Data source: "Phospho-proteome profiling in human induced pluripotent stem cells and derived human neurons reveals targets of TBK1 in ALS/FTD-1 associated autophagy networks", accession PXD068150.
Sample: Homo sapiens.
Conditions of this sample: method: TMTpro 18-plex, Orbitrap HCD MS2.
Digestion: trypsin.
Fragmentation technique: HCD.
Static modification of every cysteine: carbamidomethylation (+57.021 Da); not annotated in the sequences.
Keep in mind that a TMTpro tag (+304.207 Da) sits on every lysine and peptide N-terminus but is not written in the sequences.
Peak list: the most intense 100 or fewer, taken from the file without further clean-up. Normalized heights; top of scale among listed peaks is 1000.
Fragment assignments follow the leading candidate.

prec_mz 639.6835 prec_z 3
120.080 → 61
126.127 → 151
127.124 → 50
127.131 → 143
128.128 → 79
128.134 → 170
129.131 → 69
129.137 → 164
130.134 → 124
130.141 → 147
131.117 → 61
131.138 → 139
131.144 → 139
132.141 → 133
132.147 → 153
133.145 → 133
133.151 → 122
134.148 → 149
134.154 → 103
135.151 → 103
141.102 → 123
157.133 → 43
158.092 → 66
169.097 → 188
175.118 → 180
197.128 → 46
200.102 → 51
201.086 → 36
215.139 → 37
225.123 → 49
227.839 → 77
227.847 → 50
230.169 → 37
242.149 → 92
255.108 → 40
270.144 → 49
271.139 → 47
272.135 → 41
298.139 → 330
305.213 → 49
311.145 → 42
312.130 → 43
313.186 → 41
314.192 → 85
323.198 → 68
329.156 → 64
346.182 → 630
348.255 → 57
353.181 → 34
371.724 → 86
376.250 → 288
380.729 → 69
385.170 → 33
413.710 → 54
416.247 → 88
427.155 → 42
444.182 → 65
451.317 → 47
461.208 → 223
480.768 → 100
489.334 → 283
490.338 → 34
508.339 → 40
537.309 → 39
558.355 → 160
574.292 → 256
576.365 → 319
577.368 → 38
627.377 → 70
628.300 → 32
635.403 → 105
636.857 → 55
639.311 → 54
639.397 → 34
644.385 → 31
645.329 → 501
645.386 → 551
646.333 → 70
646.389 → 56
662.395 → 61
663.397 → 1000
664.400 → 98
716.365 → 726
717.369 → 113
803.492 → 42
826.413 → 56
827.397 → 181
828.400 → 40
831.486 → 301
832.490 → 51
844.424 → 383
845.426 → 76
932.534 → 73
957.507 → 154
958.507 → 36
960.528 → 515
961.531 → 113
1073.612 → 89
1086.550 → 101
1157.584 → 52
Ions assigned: 126.13 -> reporter ion | 127.12 -> reporter ion | 127.13 -> reporter ion | 128.13 -> reporter ion | 128.13 -> reporter ion | 129.13 -> reporter ion | 129.14 -> reporter ion | 130.13 -> reporter ion | 130.14 -> reporter ion | 131.14 -> reporter ion | 131.14 -> reporter ion | 132.14 -> reporter ion | 132.15 -> reporter ion | 133.15 -> reporter ion | 133.15 -> reporter ion | 134.15 -> reporter ion | 134.15 -> reporter ion | 135.15 -> reporter ion | 141.10 -> internal PA-CO | 158.09 -> y1-NH3 | 169.10 -> internal PA | 175.12 -> y1 | 200.10 -> internal QA | 201.09 -> internal AE | 242.15 -> internal LQ | 271.14 -> internal QAA | 272.14 -> y2-NH3 | 298.14 -> internal PAE | 305.21 -> whole tag | 313.19 -> internal LQA | 329.16 -> y3-NH3 | 346.18 -> y3 | 348.26 -> a1 | 376.25 -> b1 | 385.17 -> internal SPAE | 413.71 -> y8-H2O^2+ | 444.18 -> y4-NH3 | 461.21 -> y4 | 489.33 -> b2 | 490.34 -> b2 13C | 558.36 -> b3-H2O | 574.29 -> y5 | 576.37 -> b3 | 577.37 -> b3 13C | 628.30 -> y6-NH3 | 635.40 -> a4 | 645.33 -> y6 | 645.39 -> b4-H2O | 646.33 -> y6 13C | 646.39 -> b4-H2O 13C | 663.40 -> b4 | 664.40 -> b4 13C | 716.37 -> y7 | 717.37 -> y7 13C | 803.49 -> a6 | 826.41 -> y8-H2O | 827.40 -> y8-NH3 | 828.40 -> y8-NH3 13C | 831.49 -> b6 | 832.49 -> b6 13C | 844.42 -> y8 | 845.43 -> y8 13C | 932.53 -> a7 | 957.51 -> y9 | 958.51 -> y9 13C | 960.53 -> b7 | 961.53 -> b7 13C | 1073.61 -> b8 | 1086.55 -> y10 | 1157.58 -> y11
Assignment: ALSSPAELQAAIDGNR (99%)
Molecular formula: C75[13C]7H138N22[15N]2O28 | Calculated monoisotopic mass: 1916.0288 Da | Explained intensity: 88% | Bond coverage: 14 of 15 | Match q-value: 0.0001 | Observed mass: 1916.029 Da